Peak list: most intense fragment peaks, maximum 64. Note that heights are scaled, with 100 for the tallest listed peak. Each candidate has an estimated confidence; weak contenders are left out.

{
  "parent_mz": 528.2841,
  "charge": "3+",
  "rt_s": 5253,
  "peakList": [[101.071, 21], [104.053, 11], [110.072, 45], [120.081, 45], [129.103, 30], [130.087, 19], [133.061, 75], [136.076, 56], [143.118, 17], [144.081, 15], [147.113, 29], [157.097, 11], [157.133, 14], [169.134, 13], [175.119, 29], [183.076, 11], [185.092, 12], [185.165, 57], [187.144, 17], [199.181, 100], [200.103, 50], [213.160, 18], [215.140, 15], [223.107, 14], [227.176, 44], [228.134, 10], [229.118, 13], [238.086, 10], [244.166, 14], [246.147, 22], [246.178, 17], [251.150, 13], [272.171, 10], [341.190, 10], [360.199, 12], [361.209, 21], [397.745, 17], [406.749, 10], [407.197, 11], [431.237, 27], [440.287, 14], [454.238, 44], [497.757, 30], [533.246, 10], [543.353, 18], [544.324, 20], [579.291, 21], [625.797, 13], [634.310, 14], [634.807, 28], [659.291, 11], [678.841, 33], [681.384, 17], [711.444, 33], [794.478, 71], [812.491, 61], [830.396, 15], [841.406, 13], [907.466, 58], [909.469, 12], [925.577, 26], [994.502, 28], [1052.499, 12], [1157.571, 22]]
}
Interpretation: LLAQYSPEHLAGQR [0.99]
Modified residues: none; Elemental formula: C70H111N21O21; Mass error: +2.6 ppm; Share of listed intensity explained: 41%; Bonds covered: 9 of 13; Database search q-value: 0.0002; From protein: Hydroxymethylglutaryl-CoA synthase, cytoplasmic (HMGCS1, P23228); Position in protein: 357-370; Order taken from the database: A3-Q4, P7-E8, G12-Q13
Peak identities: immonium Q at 101.071, immonium H at 110.072, immonium Y at 136.076, y1 at 175.119, a2 at 199.181, b2 at 227.176, y6++ at 341.190, y3 at 360.199, y4 at 431.237, y8++ at 454.238, y9++ at 497.757, y5 at 544.324, y10++ at 579.291, y11-H2O++ at 634.310, y11-NH3++ at 634.807, y12++ at 678.841, y6 at 681.384, y8 at 907.466, y9 at 994.502, y10 at 1157.571

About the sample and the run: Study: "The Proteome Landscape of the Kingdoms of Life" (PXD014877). Sample conditions: organism: Gallus gallus; fraction: high-pH fraction 7. Digested with trypsin. Mass spectrometer: Q Exactive. Fragmentation method: HCD.